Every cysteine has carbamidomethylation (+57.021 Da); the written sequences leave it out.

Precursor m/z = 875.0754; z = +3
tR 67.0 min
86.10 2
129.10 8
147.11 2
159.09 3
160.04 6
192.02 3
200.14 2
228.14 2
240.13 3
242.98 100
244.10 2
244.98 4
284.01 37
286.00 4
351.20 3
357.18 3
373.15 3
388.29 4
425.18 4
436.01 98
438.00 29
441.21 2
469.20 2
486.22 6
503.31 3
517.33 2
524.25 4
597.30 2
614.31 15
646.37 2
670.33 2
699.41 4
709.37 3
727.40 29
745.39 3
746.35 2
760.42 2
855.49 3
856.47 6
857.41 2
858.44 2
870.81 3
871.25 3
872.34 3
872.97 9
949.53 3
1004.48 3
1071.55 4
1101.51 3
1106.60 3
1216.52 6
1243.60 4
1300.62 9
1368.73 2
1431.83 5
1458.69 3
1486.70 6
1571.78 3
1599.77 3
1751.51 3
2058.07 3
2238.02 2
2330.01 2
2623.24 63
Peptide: GTNIDDGTNRGDGTEREIWNQFK
Confidence: high
Also possible: nothing close
PTMs: none | Precursor mass error: -0.6 ppm | Neutral mass: 2622.204 Da
Marked peaks:
  129.10 y1-H2O
  1216.52 b12
  159.09 imm(W)
  1101.51 b11
  1004.48 y17 2+
  2238.02 y19
  147.11 y1
  86.10 imm(L/I)
  2330.01 b21

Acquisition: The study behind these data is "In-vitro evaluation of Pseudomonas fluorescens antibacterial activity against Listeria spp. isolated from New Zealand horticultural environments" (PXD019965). Taxon: Pseudomonas fluorescens. Sample conditions: material: cells; medium: BHI broth; time: 24 h growth; extract: whole-cell lysate, tryptic digest. Digestion: trypsin. The mass spectrometer was TripleTOF 6600.